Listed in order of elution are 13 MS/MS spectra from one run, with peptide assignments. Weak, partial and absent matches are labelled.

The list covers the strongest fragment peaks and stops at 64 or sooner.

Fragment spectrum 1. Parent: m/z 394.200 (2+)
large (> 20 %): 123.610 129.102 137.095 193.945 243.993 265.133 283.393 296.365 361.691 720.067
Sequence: KPDGNEK (0.60)
Fragment matches: 129.102 [y1-18]

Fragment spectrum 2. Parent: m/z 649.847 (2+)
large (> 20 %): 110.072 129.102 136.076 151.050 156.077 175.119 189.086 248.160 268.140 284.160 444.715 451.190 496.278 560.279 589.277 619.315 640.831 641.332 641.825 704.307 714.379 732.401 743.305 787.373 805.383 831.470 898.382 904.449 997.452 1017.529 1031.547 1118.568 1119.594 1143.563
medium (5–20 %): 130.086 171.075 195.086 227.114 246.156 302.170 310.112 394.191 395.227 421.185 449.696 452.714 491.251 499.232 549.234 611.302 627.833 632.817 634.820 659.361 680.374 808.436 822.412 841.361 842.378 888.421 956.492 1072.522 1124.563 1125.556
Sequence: [-17.0265]-QRAEVLQSTQR (0.99)
Mods: cyclisation to pyroglutamate on the N-terminus
Molecular formula: C53H91N19O19
Calculated monoisotopic mass: 1297.6739 Da
Fragment matches: 175.119 [y1] | 491.251 [y4] | 619.315 [y5] | 732.401 [y6] | 831.470 [y7] | 1031.547 [y9] | 268.140 [b2] | 680.374 [b6] | 808.436 [b7] | 1124.563 [b10] | 714.379 [y6-18] | 451.190 [b4-17] | 640.831 [parent-18^2+] | 641.332 [parent-17^2+]

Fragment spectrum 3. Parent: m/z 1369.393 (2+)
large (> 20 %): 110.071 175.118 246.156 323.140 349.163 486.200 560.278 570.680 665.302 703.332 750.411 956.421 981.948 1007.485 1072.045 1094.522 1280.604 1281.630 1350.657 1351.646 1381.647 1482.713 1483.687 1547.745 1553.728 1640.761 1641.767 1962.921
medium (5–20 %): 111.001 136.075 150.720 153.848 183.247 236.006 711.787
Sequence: not identified

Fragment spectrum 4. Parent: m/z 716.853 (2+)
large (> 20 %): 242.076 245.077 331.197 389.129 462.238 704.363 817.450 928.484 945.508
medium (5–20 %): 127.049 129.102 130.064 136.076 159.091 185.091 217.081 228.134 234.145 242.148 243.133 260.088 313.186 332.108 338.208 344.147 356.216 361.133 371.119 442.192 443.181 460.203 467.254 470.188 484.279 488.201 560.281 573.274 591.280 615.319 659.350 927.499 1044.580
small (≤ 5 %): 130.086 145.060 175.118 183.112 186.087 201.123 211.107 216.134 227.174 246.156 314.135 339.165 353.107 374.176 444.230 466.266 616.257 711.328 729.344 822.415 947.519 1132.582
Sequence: GSDEVQILEMPSK (0.99)
Mods: none
Molecular formula: C60H101N15O23S
Calculated monoisotopic mass: 1431.6915 Da
Fragment matches: 234.145 [y2] | 331.197 [y3] | 462.238 [y4] | 591.280 [y5] | 704.363 [y6] | 817.450 [y7] | 945.508 [y8] | 1044.580 [y9] | 145.060 [b2] | 260.088 [b3] | 389.129 [b4] | 488.201 [b5] | 616.257 [b6] | 729.344 [b7] | 129.102 [y1-18] | 130.086 [y1-17] | 216.134 [y2-18] | 313.186 [y3-18] | 444.230 [y4-18] | 573.274 [y5-18] | 927.499 [y8-18] | 928.484 [y8-17] | 127.049 [b2-18] | 242.076 [b3-18] | 371.119 [b4-18] | 470.188 [b5-18] | 711.328 [b7-18] | 361.133 [a4] | 460.203 [a5] | 185.091 [int(PS)] | 217.081 [int(DE-28)] | 227.174 [int(IL)] | 228.134 [int(VQ)] | 242.148 [int(QI)] | 243.133 [int(LE)] | 245.077 [int(DE)] | 332.108 [int(SDE)] | 338.208 [int(ILE-18)] | 344.147 [int(DEV)] | 356.216 [int(ILE)] | 374.176 [int(LEM)] | 484.279 [int(QILE)]

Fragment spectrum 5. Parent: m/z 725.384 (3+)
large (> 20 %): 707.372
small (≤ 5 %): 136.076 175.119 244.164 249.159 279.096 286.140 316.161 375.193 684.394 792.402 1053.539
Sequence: YLLDKDDTKDIGLPEITPK (0.60)
Fragment matches: 244.164 [y2] | 684.394 [y6] | 249.159 [a2] | 136.076 [immonium Y]

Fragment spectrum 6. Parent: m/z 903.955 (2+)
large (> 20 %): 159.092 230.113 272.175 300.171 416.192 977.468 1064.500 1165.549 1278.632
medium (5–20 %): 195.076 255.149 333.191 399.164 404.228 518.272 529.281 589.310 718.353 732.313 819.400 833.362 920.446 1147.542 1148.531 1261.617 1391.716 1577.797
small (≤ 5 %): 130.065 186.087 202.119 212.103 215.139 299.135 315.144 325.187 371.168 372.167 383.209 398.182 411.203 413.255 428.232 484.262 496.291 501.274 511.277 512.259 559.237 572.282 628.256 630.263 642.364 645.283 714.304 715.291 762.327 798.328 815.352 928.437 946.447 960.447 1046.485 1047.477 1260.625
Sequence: unknown

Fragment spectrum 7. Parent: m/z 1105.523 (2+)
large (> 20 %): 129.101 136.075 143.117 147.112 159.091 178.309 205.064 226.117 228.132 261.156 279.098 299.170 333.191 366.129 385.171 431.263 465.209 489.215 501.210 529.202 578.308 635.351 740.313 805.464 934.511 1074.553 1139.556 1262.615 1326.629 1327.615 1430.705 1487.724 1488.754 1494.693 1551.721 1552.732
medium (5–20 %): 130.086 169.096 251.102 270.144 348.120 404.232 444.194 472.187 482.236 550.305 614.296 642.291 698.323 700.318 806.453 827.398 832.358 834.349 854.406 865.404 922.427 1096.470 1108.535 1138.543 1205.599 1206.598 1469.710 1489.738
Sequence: GIGM[+15.9949]GNLGPAGMGM[+15.9949]EGIGFGINK (0.45); or GIGM[+15.9949]GNIGPAGMGM[+15.9949]EGIGFGINK (0.45); or GIGM[+15.9949]GNLGPAGM[+15.9949]GMEGIGFGINK (0.10)
Fragment matches, taking the likeliest candidate: 147.112 [y1] | 261.156 [y2] | 431.263 [y4] | 635.351 [y6] | 805.464 [y8] | 934.511 [y9] | 1138.543 [y11] | 1326.629 [y13] | 1494.693 [y15] | 1551.721 [y16] | 228.132 [b3] | 129.101 [y1-18] | 130.086 [y1-17] | 1074.553 [y11-64] | 1205.599 [y12-64] | 1262.615 [y13-64] | 1430.705 [y15-64] | 1487.724 [y16-64] | 482.236 [b6-64] | 529.202 [b6-17] | 642.291 [b7-17] | 698.323 [b8-18] | 143.117 [a2] | 226.117 [int(GPA)] | 1139.556 [y11 isotope] | 1206.598 [y12-64 isotope] | 1552.732 [y16 isotope]

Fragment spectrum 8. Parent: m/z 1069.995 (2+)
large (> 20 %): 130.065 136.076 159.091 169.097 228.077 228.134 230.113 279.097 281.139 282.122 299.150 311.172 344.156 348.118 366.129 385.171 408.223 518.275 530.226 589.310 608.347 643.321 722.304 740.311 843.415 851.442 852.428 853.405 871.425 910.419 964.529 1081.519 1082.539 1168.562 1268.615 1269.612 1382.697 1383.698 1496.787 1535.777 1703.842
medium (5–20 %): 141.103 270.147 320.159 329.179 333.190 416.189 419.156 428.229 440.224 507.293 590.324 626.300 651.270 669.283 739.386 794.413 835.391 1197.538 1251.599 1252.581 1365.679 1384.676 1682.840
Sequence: not identified

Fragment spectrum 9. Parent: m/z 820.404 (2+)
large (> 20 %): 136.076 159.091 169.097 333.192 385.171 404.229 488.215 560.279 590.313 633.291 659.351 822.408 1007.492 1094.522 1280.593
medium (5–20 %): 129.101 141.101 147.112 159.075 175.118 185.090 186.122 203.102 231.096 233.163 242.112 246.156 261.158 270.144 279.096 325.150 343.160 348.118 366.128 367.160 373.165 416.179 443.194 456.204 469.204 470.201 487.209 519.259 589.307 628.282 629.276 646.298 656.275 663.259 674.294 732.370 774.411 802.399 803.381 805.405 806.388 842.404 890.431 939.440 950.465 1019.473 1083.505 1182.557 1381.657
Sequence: none found

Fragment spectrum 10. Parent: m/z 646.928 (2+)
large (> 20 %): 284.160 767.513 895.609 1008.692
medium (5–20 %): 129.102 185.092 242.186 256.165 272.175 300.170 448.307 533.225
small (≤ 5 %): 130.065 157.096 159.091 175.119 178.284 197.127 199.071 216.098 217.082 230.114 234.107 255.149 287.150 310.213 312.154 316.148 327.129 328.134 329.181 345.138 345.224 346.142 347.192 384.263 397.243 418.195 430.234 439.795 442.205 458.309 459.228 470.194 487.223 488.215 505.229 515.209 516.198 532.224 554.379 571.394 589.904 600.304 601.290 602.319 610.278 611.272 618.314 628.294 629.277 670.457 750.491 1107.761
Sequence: AAVRKPVLLGLR (0.99)
Mods: none
Molecular formula: C59H109N19O13
Calculated monoisotopic mass: 1291.8452 Da
Fragment matches: 175.119 [y1] | 345.224 [y3] | 458.309 [y4] | 571.394 [y5] | 670.457 [y6] | 767.513 [y7] | 384.263 [y7^2+] | 895.609 [y8] | 448.307 [y8^2+] | 750.491 [y7-17] | 439.795 [y8-17^2+] | 310.213 [int(PVL)]

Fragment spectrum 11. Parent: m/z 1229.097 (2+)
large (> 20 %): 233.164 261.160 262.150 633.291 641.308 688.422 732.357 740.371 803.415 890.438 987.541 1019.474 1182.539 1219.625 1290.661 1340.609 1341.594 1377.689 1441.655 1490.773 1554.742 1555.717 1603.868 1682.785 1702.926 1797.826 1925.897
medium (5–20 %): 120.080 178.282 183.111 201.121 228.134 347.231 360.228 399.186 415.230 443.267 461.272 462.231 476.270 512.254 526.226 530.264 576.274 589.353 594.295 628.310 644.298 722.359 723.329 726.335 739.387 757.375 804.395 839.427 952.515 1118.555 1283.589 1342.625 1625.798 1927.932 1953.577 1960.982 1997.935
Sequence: not identified

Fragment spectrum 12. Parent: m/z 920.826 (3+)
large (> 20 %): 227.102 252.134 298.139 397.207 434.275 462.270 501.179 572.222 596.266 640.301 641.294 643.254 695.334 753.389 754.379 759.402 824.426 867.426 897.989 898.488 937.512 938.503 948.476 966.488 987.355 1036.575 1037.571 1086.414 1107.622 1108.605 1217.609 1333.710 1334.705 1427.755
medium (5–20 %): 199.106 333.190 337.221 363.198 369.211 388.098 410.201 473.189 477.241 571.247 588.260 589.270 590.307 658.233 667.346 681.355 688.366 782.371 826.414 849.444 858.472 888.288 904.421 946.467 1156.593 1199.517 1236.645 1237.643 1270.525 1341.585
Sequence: LASPPSQGEVPPGPLPEAVLALYNSTR (0.99)
Mods: none
Molecular formula: C124H198N32O39
Calculated monoisotopic mass: 2759.4494 Da
Fragment matches: 363.198 [y3] | 477.241 [y4] | 640.301 [y5] | 753.389 [y6] | 824.426 [y7] | 937.512 [y8] | 1036.575 [y9] | 1107.622 [y10] | 1236.645 [y11] | 1333.710 [y12] | 667.346 [y12^2+] | 897.989 [y17^2+] | 369.211 [b4] | 681.355 [b7] | 867.426 [b9] | 966.488 [b10] | 1217.609 [b13] | 1427.755 [b15] | 938.503 [y18-18^2+] | 948.476 [b10-18] | 252.134 [int(PPG)] | 298.139 [int(PEA)] | 397.207 [int(PEAV)] | 410.201 [int(PPSQ)] | 462.270 [int(PPGPL)] | 596.266 [int(PPSQGE)] | 898.488 [y17^2+ isotope] | 1037.571 [y9 isotope] | 1237.643 [y11 isotope] | 1334.705 [y12 isotope]

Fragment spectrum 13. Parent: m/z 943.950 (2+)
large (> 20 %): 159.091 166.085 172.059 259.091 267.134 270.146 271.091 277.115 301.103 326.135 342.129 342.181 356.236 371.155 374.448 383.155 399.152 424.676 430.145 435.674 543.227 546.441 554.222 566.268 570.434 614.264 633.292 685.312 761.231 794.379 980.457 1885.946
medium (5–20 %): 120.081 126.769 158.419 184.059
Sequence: not identified

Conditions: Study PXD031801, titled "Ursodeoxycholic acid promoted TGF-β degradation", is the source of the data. Sample origin: Mus musculus. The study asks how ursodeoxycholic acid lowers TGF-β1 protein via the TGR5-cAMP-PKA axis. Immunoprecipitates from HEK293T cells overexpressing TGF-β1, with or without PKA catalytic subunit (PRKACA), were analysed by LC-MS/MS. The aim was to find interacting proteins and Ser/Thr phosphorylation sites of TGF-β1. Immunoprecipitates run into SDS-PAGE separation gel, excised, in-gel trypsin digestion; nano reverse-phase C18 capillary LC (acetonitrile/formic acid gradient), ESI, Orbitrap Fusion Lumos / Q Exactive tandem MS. Experimental condition: strain: HEK293T; material: immunoprecipitate from cells. The peptides result from digestion with trypsin. MS2 spectra: HCD, acquired on Orbitrap Fusion Lumos.